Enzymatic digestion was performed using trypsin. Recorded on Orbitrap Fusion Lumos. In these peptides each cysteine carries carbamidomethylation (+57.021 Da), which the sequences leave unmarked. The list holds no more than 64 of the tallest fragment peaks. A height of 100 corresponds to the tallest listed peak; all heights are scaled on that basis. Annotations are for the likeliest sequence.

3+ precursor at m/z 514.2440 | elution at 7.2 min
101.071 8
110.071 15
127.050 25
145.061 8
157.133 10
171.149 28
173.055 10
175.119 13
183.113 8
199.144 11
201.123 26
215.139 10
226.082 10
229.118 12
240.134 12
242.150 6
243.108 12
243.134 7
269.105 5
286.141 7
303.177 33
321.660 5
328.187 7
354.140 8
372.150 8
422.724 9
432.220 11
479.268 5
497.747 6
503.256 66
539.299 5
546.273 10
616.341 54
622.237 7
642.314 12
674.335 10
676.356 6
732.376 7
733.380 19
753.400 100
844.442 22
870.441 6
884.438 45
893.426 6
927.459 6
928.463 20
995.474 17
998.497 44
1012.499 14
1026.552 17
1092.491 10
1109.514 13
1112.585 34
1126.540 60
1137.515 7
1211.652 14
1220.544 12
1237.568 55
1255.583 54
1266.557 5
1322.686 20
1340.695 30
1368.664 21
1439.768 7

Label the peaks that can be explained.
175.119 (y1) | 303.177 (y2) | 432.220 (y3) | 503.256 (y4) | 616.341 (y5) | 753.400 (y6) | 884.438 (y7) | 1012.499 (y8) | 1126.540 (y9) | 1255.583 (y10) | 1368.664 (y11) | 173.055 (b2) | 286.141 (b3) | 1109.514 (b10) | 995.474 (y8-NH3) | 497.747 (y8-H2O²⁺) | 1237.568 (y10-H2O) | 1220.544 (b11-H2O) | 145.061 (a2) | 201.123 (internal DL-CO) | 215.139 (internal LE-CO) | 229.118 (internal DL) | 243.108 (internal NQ) | 243.134 (internal LE) | 269.105 (internal MH) | 354.140 (internal ENQ-H2O) | 372.150 (internal ENQ) | 101.071 (imm Q) | 110.071 (imm H)

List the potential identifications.
GDLENQMHIAEQR - firm

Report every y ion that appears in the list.
y1, y2, y3, y4, y5, y6, y7, y8, y9, y10 and y11.

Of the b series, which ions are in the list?
b2, b3 and b10.

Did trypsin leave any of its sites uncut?
It has none.

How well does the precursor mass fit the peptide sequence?
The expected m/z is 514.2439, making the error +0.1 ppm.